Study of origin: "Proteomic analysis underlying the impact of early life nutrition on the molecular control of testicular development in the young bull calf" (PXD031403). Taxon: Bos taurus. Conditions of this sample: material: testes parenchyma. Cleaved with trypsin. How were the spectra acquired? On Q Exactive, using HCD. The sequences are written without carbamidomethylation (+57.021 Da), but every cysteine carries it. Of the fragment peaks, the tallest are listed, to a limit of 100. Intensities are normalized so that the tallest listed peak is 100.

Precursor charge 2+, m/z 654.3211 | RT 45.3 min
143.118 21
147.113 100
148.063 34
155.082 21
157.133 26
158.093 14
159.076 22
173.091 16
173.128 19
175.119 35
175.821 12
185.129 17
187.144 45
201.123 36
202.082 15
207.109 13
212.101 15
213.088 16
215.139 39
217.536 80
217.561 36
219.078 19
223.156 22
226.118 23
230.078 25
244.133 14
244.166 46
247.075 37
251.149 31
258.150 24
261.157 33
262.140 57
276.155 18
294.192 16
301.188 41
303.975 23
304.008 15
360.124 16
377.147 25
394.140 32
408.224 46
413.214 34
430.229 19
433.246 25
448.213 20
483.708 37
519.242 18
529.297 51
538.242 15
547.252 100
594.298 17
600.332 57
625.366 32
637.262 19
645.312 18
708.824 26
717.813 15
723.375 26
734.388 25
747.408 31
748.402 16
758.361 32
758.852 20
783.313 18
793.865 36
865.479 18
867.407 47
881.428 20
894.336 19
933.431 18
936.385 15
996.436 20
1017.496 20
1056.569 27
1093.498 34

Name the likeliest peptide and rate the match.
ITPDM[+15.9949]TLQNMK, probability 0.90 / ITPDMTLQNM[+15.9949]K, probability 0.05

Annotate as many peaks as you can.
  147.11 y1
  734.39 y6
  881.43 y7
  996.44 y8
  1093.50 y9
  547.25 y9^2
  215.14 b2
  538.24 y9-H2O^2
  187.14 a2
  645.31 prec-H2O^2

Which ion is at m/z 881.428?
The signal at m/z 881.428 corresponds to y7, namely the last 7 residues (MTLQNMK), charge 1+.